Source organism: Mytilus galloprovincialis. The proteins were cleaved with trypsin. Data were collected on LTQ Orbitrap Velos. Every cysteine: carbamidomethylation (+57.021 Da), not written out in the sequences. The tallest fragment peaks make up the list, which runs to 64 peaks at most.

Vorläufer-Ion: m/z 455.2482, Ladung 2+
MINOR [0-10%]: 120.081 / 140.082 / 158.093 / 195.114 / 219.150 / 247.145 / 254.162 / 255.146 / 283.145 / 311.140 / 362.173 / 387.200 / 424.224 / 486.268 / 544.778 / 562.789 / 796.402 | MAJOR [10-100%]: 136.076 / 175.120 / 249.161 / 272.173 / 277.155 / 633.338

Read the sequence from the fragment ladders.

With a charge of 2+, the precursor at m/z 455.2482 amounts to 908.482 Da as a neutral molecule.

y ladder as read from the C-terminus, with water plus a proton (19.018) as the base:
y1 175.120: +156.102 = R
y2 272.173: +97.053 = P
y3 387.200: +115.027 = D
y4 486.268: +99.068 = V
y5 633.338: +147.070 = F
y6 796.402: +163.064 = Y
Intact peptide (MH+) less the final y ion: 113.09 = L/I

The b ions, taken from the N-terminus, build up from a proton (1.007):
b2 277.155: +276.148 = a gap (could be L/I + Y, in either order)
b3 424.224: +147.069 = F

The peptide that matches is IYFVDPR, with a calculated mass of 908.476 Da. The mass differences alone cannot distinguish L from I.

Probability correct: 99%
Matched peaks:
- immonium F, 120.081
- immonium Y, 136.076
- y1-NH3, 158.093
- y1, 175.120
- int(FV-CO), 219.150
- int(FV), 247.145
- a2, 249.161
- y2-H2O, 254.162
- y2-NH3, 255.146
- y2, 272.173
- b2, 277.155
- int(YF-CO), 283.145
- int(YF), 311.140
- int(FVD), 362.173
- y3, 387.200
- b3, 424.224
- y4, 486.268
- y5, 633.338
- y6, 796.402